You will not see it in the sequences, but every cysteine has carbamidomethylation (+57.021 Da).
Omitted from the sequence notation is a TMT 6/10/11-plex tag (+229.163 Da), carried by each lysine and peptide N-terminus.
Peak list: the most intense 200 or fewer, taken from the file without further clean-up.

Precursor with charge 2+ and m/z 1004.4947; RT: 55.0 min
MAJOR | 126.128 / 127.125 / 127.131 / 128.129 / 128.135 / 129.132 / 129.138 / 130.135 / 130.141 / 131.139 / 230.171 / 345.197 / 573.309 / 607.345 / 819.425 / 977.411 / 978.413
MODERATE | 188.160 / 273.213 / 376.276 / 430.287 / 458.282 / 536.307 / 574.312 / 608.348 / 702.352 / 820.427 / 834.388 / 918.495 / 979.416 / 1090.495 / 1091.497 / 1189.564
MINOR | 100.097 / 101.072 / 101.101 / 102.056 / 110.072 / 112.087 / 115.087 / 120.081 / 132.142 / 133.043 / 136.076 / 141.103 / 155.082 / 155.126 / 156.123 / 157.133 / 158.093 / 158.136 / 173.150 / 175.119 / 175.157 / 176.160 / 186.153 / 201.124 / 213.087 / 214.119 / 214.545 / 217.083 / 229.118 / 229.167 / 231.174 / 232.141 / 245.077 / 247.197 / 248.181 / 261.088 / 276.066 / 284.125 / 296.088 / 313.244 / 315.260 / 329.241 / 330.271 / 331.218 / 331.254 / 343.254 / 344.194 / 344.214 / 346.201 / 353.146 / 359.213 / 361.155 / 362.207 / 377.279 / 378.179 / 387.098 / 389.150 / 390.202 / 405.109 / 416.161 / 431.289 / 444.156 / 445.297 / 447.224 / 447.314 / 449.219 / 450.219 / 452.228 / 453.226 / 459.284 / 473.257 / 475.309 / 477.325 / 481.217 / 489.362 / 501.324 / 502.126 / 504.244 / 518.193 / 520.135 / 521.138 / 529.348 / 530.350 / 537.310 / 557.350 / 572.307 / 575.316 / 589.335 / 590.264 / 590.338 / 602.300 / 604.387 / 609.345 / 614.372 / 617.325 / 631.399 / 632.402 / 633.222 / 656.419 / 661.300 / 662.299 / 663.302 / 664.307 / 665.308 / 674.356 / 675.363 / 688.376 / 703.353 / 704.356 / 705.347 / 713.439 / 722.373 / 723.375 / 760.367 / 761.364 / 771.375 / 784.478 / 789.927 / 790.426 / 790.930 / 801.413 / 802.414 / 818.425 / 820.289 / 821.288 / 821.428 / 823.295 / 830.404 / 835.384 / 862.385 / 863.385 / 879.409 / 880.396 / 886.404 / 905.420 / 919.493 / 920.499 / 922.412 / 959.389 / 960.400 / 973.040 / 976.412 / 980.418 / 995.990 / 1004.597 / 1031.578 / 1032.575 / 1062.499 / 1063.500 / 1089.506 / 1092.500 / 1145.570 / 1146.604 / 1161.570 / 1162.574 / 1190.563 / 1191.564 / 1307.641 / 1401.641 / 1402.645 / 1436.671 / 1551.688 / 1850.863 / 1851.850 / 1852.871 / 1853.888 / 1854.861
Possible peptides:
  DIDECDIVPDACK | 99%
PTMs: only the fixed ones
Matched intensity: 87%
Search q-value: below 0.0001
Protein: EGF-containing fibulin-like extracellular matrix protein 1 (Efemp1, Q8BPB5)
Position in protein: 44-56
Species: Mus musculus
Precursor neutral mass: 2006.975 Da
Order not fixed by the main ion series: none
Fragment assignments: 376.276 [y1], 536.307 [y2], 607.345 [y3], 722.373 [y4], 819.425 [y5], 918.495 [y6], 1031.578 [y7], 1146.604 [y8], 345.197 [b1], 458.282 [b2], 573.309 [b3], 702.352 [b4], 862.385 [b5], 977.411 [b6], 1090.495 [b7], 1189.564 [b8], 1401.641 [b10], 589.335 [y3-H2O], 705.347 [y4-NH3], 801.413 [y5-H2O], 430.287 [a2], 674.356 [a4], 834.388 [a5], 1062.499 [a7], 1161.570 [a8], 995.990 [precursor-NH3^2], 201.124 [internal ID-CO], 213.087 [internal PD], 217.083 [internal DE-CO], 229.118 [internal ID], 245.077 [internal DE], 276.066 [internal CD], 284.125 [internal PDA], 387.098 [internal DEC-H2O], 389.150 [internal CDI], 405.109 [internal DEC], 444.156 [internal PDAC], 518.193 [internal IDEC], 520.135 [internal DECD], 102.056 [imm E], 133.043 [imm C(cam)], 230.171 [intact tag], 126.128 [tag reporter], 127.125 [tag reporter], 127.131 [tag reporter], 128.129 [tag reporter], 128.135 [tag reporter], 129.132 [tag reporter], 129.138 [tag reporter], 130.135 [tag reporter], 130.141 [tag reporter], 131.139 [tag reporter], 132.142 [tag reporter+i], 231.174 [intact tag+i], 346.201 [b1+i], 377.279 [y1+i], 431.289 [a2+i], 459.284 [b2+i], 521.138 [internal DECD+i], 537.310 [y2+i], 574.312 [b3+i], 575.316 [b3+2i], 608.348 [y3+i], 675.363 [a4+i], 703.353 [b4+i], 704.356 [b4+2i], 723.375 [y4+i], 802.414 [y5-H2O+i], 820.427 [y5+i], 821.428 [y5+2i], 835.384 [a5+i], 863.385 [b5+i], 919.493 [y6+i], 920.499 [y6+2i], 978.413 [b6+i], 979.416 [b6+2i], 980.418 [b6+3i], 1032.575 [y7+i], 1063.500 [a7+i], 1091.497 [b7+i], 1092.500 [b7+2i], 1162.574 [a8+i], 1190.563 [b8+i], 1191.564 [b8+2i], 1402.645 [b10+i]

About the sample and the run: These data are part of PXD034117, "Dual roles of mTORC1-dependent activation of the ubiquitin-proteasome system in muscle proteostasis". The sample material stems from Mus musculus. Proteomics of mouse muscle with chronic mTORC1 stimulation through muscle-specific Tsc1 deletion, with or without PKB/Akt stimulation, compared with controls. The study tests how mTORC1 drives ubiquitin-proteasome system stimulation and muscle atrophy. Sample details: material: skeletal muscle. Enzyme used for proteolysis: trypsin. Instrument | Q Exactive HF.